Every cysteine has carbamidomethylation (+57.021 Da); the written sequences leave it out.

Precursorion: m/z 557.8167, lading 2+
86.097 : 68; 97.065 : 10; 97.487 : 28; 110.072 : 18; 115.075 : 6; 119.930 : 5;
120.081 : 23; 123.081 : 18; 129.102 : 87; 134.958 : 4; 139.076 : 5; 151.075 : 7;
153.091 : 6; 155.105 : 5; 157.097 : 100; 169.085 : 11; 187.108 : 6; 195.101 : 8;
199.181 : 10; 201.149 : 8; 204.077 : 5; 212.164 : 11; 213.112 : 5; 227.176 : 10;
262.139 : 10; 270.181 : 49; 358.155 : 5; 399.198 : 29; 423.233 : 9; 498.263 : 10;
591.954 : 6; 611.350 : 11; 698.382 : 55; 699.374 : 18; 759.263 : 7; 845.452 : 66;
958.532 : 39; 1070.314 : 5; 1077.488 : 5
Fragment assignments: 86.097 imm. L/I; 110.072 imm. H; 120.081 imm. F; 129.102 a1; 157.097 b1; 262.139 y2; 270.181 b2; 399.198 y3; 423.233 y7^2; 498.263 y4; 611.350 y5; 698.382 y6; 845.452 y7; 958.532 y8
Likeliest peptide: [Carbamyl]-ILFSIVHDK (confident, 99%)
Modifications: carbamylation on the N-terminus | Calculated mass: 1113.6182 Da | Precursor mass error: +0.5 ppm | Matched intensity: 73% | Cleavages seen: 7 of 8 | Protein match: General transcription factor II-I repeat domain-containing protein 1 (GTF2IRD1, Q9UHL9) | Measured neutral mass: 1113.619 Da | Residues the ladder does not order: D8-K9

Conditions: Derived from Homo sapiens. Conditions of this sample: strain: U2OS; treatment: hydroxyurea; time: 2 h; extract: His10-SUMO-2 conjugate purification (denaturing). Proteolysis was carried out with trypsin. Fragmentation type: HCD.